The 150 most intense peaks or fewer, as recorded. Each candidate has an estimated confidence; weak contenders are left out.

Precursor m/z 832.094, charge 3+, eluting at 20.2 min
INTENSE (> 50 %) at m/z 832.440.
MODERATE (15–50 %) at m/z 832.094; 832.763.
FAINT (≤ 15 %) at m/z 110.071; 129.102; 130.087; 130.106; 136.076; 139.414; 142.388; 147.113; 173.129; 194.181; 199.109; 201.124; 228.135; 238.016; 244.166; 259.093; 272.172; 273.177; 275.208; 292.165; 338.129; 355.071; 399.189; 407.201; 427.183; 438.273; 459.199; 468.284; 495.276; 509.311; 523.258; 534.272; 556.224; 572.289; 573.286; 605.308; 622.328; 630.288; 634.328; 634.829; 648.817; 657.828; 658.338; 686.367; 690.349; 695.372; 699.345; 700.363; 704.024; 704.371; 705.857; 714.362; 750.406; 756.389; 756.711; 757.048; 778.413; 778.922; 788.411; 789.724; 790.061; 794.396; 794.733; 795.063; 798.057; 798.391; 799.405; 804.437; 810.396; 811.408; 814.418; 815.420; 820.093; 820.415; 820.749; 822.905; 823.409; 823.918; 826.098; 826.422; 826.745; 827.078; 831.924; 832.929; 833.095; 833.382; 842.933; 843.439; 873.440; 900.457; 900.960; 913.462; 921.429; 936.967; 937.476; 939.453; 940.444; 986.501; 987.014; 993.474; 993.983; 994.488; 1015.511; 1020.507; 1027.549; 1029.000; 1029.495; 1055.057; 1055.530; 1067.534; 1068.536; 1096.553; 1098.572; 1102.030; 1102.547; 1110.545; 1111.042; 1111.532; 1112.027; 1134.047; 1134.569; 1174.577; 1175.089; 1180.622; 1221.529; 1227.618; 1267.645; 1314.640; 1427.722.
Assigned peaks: y1 +K (147.113), y2 +K (275.208), y3 +Y (438.273), y4 +A (509.311), y6 +AD (695.372), y7 +D (810.396), y8 +E (939.453), y9 +K (1067.534), y9^2+ (534.272), y10 +L (1180.622), y11 +S (1267.645), y11^2+ (634.328), y16^2+ (936.967), y17^2+ +V (986.501), y20^2+ +GTH (1134.047), y21^3+ +N (794.396), b2 +LN (228.135), b5 +GTH (523.258), b6 +V (622.328), b9 +KNY (1027.549), b10 +A (1098.572), b11 +E (1227.618), b12 +S (1314.640), b12^2+ (657.828), b13 +L (1427.722), b13^2+ (714.362), b14^2+ +K (778.413), b15^2+ +E (842.933), b16^2+ +D (900.457), b18^2+ +AD (993.474), b19^2+ +A (1029.000), b20^2+ +Y (1110.545), b21^2+ +K (1174.577), y1-H2O (129.102), y1-NH3 (130.087), y8-H2O (921.429), y12-NH3^2+ (690.349), y19-H2O^2+ (1096.553), b6-NH3 (605.308), b12-H2O^2+ (648.817), b13-NH3^2+ (705.857), b20-NH3^2+ (1102.030), p-H2O^3+ (826.098), p-NH3^3+ (826.422), p^3+ (832.094), internal SL-CO (173.129), internal SL (201.124), internal YK (292.165), immonium H (110.071), immonium Y (136.076), y1-H2O isotope (130.106), y11^2+ isotope (634.829), b14^2+ isotope (778.922), y21^3+ isotope (794.733), y21^3+ 2nd isotope (795.063), b15^2+ isotope (843.439), b16^2+ isotope (900.960), y16^2+ isotope (937.476), b18^2+ isotope (993.983), b18^2+ 2nd isotope (994.488), b19^2+ isotope (1029.495), y9 isotope (1068.536), b20^2+ isotope (1111.042), b21^2+ isotope (1175.089)
ID: LNGTHVKNYAESLKEDADAYKK (99%)
Modifications: none; Elemental formula: C109H172N30O37; Calculated monoisotopic mass: 2493.2500 Da; Bonds covered: 16 of 21; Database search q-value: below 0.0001; Taxon: Methanococcus maripaludis; Residues the ladder does not order: G3-H5, K7-Y9, A17-D18

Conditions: The study's record names Nitratidesulfovibrio vulgaris str. Hildenborough and Methanococcus maripaludis S2. Digest: trypsin. For these measurements the instrument was Orbitrap Exploris 480 and fragmentation was done by HCD.